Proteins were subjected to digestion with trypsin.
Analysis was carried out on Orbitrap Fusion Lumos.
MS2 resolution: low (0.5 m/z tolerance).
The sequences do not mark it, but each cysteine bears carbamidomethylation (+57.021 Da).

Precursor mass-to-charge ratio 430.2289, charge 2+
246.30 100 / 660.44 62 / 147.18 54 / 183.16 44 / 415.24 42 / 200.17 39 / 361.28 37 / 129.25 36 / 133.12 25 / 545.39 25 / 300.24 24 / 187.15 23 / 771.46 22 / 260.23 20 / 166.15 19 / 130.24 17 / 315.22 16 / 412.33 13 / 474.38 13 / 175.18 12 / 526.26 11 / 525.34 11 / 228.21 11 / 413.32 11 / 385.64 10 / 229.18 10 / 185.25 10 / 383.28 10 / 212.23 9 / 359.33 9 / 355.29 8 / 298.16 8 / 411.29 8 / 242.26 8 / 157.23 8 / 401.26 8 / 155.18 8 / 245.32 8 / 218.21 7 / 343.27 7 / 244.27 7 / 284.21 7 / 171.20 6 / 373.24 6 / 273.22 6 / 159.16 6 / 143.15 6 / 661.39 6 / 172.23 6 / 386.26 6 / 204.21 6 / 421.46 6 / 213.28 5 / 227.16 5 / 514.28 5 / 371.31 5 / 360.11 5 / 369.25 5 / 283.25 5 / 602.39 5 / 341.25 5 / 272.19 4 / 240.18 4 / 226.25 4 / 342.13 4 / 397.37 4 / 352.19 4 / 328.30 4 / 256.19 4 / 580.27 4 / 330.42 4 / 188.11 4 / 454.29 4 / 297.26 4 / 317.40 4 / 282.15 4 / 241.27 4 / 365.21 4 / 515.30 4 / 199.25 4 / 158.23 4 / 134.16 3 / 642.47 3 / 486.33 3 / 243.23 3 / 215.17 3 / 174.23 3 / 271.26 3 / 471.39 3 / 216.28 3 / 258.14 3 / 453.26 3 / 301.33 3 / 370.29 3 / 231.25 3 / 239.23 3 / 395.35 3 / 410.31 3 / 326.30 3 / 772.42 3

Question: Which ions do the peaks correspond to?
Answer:
147.18 y1+ +K
246.30 y2+ +V
361.28 y3+ +D
474.38 y4+ +I
545.39 y5+ +A
660.44 y6+ +D
200.17 b2+ +AQ
315.22 b3+ +D
386.26 b4+ +A
129.25 y1-H2O+
228.21 y2-H2O+
343.27 y3-H2O+
642.47 y6-H2O+
771.46 y7-NH3+
183.16 b2-NH3+
297.26 b3-H2O+
298.16 b3-NH3+
369.25 b4-NH3+
661.39 y6+ iso1
772.42 y7-NH3+ iso1

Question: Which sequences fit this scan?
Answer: AQDAIDVK
How sure: very strong

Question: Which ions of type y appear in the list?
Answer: y1, y2, y3, y4, y5 and y6.